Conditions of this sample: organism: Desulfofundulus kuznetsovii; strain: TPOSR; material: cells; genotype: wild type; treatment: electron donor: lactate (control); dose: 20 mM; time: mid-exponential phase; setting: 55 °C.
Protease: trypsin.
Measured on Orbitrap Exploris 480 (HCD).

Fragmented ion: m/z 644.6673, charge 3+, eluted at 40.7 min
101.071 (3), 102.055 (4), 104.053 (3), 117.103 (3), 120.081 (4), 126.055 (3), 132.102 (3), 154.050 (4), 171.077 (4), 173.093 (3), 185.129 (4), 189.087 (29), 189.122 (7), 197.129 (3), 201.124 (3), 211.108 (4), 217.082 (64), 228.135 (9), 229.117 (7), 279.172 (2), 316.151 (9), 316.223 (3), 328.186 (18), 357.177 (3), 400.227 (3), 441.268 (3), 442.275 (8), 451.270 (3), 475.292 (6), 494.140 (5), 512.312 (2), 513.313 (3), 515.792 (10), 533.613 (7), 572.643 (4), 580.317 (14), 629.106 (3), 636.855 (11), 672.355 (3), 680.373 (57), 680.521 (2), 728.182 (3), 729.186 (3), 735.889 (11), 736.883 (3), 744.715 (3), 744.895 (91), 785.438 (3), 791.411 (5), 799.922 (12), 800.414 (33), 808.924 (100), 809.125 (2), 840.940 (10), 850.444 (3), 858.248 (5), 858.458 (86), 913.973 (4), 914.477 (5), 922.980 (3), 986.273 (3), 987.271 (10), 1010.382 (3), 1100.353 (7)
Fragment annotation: [(101.071, "immonium Q"), (102.055, "immonium E"), (120.081, "immonium F"), (189.087, "a2"), (201.124, "internal-SL"), (211.108, "internal-EV-H2O"), (217.082, "b2"), (228.135, "internal-VQ"), (229.117, "internal-EV"), (316.151, "b3"), (357.177, "internal-EVQ"), (451.270, "y7 2+"), (515.792, "y8 2+"), (572.643, "y14 3+"), (580.317, "y9 2+"), (636.855, "y10 2+"), (672.355, "y5-NH3"), (680.373, "y11 2+"), (735.889, "y12-H2O 2+"), (744.895, "y12 2+"), (785.438, "y6-NH3"), (799.922, "y13-H2O 2+"), (800.414, "y13-NH3 2+"), (808.924, "y13 2+"), (858.458, "y14 2+"), (913.973, "y15-H2O 2+"), (914.477, "y15-H2O 2+ isotope"), (922.980, "y15 2+")]
Hits:
1) SEVQESLEEVLNRFPR (high)
PTMs: none
Formula: C83H134N24O29
Theoretical neutral mass: 1930.9749 Da
Cleavages seen: 9 of 15
Measured neutral mass: 1930.980 Da
Order not shown by the fragments: V10-R16